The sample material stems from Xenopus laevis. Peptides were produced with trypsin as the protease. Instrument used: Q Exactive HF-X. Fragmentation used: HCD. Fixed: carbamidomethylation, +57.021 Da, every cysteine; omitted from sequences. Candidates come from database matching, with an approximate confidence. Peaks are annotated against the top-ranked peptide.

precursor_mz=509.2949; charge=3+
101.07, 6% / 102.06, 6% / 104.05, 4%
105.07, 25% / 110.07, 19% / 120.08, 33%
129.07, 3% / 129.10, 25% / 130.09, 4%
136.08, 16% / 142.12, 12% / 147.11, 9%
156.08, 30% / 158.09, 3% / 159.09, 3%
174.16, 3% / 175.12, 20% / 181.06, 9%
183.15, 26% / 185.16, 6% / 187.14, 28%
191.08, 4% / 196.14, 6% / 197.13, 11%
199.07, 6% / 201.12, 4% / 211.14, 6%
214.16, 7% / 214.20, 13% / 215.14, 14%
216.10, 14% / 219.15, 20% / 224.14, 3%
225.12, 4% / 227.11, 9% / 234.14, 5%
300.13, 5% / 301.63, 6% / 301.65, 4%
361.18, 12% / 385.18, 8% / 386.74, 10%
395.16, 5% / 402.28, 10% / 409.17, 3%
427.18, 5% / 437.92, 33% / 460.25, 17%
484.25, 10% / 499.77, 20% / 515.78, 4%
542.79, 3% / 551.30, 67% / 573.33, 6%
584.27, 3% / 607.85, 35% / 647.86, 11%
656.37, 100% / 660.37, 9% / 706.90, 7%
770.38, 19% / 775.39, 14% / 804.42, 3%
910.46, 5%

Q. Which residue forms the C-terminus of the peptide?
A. It is arginine (R).

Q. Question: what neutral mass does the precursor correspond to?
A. 1524.863 Da, i.e. (m/z − 1.00728) × 3.

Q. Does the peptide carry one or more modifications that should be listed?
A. No.

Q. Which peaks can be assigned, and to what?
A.
y(1): 175.12
y(3): 402.28
y(6)^2: 386.74
y(8)^2: 515.78
y(9)^2: 551.30
y(10)^2: 607.85
y(11)^2: 656.37
y(11)^3: 437.92
y(12)^2: 706.90
b(2): 215.14
y(1)-17: 158.09
y(9)-17^2: 542.79
y(11)-17^2: 647.86
b(2)-18: 197.13
a(2): 187.14
E immonium: 102.06

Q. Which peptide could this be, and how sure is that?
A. {"ITPIAEEVRDKVR": "confident"}